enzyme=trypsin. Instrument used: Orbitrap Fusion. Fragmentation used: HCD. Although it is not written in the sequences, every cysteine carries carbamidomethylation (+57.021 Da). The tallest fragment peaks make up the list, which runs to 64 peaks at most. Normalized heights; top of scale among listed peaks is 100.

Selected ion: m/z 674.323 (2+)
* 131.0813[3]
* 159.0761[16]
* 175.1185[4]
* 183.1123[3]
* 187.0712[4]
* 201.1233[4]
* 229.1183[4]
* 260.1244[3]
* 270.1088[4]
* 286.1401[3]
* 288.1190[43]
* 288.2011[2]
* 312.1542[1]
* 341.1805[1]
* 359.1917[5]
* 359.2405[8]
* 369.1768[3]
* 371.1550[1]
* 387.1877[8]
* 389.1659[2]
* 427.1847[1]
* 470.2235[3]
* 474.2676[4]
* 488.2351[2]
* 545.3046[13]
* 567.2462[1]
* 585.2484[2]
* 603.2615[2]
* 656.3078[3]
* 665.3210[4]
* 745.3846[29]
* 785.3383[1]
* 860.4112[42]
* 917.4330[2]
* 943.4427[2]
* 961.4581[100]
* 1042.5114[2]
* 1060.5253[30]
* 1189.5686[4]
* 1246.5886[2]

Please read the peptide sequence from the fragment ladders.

Taking the precursor at m/z 674.323 with its charge of 2+, we get a neutral mass of 1346.631 Da.

Take water plus a proton (19.018) as the start and read the y series from the C-terminus:
y1 175.1185: +156.1007 = R
y2 288.2011: +113.0826 = L/I
y3 359.2405: +71.0394 = A
y4 474.2676: +115.0271 = D
y5 545.3046: +71.0370 = A
y7 745.3846: +200.0800 = a gap that may be A + E (this step gives no order)
y8 860.4112: +115.0266 = D
y9 961.4581: +101.0469 = T
y10 1060.5253: +99.0672 = V
y11 1189.5686: +129.0433 = a gap consistent with E
y12 1246.5886: +57.0200 = G
Last y ion to whole peptide (MH+): 101.05 = T

b fragments, read from the N-terminus, starting with one proton (1.007):
b2 159.0761: +158.0688 = a gap that may be A + S, or G + T (this step gives no order)
b3 288.1190: +129.0429 = a gap consistent with E
b4 387.1877: +99.0687 = V
b5 488.2351: +101.0474 = T
b6 603.2615: +115.0264 = D

From these steps alone: TG<gap 129.0429>VTD<gap 200.0800>ADALR. Leu and Ile weigh the same, so both are written L.

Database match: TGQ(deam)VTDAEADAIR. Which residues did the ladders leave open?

129.0429 = Q(deam) (calculated 129.043)
200.0800 = AE (calculated 200.080)
Whole peptide: calculated 1346.631 Da, measured 1346.631.

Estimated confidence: 99%
Peak labels: 961.46 (y(9)), 288.12 (b(3)), 860.41 (y(8)), 1060.53 (y(10)), 745.38 (y(7)), 159.08 (b(2)), 545.30 (y(5)), 387.19 (b(4)), 359.24 (y(3)), 359.19 (a(4)), 665.32 (precursor-H2O^2), 474.27 (y(4)), 270.11 (b(3)-H2O), 229.12 (int(Q(deam)V)), 201.12 (int(VT)), 187.07 (int(GQ(deam))), 175.12 (y(1)), 1189.57 (y(11)), 369.18 (b(4)-H2O), 286.14 (int(GQ(deam)V)), 260.12 (a(3)), 183.11 (int(VT-H2O)), 470.22 (b(5)-H2O), 131.08 (a(2)), 1246.59 (y(12)), 943.44 (y(9)-H2O), 488.24 (b(5)), 585.25 (b(6)-H2O), 603.26 (b(6)), 1042.51 (y(10)-H2O), 288.20 (y(2)), 785.34 (b(8)-H2O)